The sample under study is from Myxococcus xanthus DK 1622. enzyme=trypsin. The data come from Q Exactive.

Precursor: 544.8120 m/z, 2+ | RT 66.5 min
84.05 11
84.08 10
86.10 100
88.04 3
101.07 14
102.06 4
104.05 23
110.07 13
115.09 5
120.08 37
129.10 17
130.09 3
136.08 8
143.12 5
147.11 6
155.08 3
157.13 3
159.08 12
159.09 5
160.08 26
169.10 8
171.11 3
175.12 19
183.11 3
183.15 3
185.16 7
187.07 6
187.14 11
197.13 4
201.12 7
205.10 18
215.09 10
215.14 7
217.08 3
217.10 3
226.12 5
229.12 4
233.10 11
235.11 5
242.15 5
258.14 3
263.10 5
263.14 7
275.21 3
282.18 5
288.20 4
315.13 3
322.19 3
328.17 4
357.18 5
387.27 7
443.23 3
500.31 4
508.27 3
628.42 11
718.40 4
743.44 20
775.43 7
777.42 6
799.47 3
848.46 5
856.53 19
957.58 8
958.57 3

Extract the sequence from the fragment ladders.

The precursor's neutral mass is 1087.609 Da, given m/z 544.8120 and charge 2+.

y-ion ladder, read starting at the C-terminus, from H2O plus a proton (19.018):
y1 175.12: +156.10 = R
y2 288.20: +113.08 = L/I
y3 387.27: +99.07 = V
y5 628.42: +241.15 = a gap, perhaps L/I + Q
y6 743.44: +115.02 = D
y7 856.53: +113.09 = L/I
y8 957.58: +101.05 = T
Taking the last y ion from MH+ leaves 131.04 = M

Result: MTLD<241.15>VLR, incomplete where a mass is shown. Any L could be I.

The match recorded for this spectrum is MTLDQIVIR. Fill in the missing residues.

Gap 241.15 -> QI (241.143)
The whole peptide comes to 1087.606 Da, against 1087.609 measured.

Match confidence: 0.99
Peak annotations:
- 86.10: L/I immonium
- 104.05: M immonium
- 743.44: y_6
- 175.12: y_1
- 856.53: y_7
- 205.10: a_2
- 101.07: Q immonium
- 628.42: y_5
- 84.05: Q-NH3 immonium
- 233.10: b_2
- 187.14: int(TL-CO)
- 215.09: b_2-H2O
- 957.58: y_8
- 215.14: int(TL)
- 201.12: int(LD-CO)
- 387.27: y_3
- 357.18: int(LDQ)
- 242.15: int(QI)
- 288.20: y_2
- 229.12: int(LD)
- 197.13: int(TL-H2O)
- 328.17: b_3-H2O
- 88.04: D immonium
Probable co-eluting peptide: DAQGPLWFR, charge 2, m/z 545.28; its peaks: b_2 187.07, b_3 315.13, y_2 322.19, y_3 508.27, y_5 718.40, y_6 775.43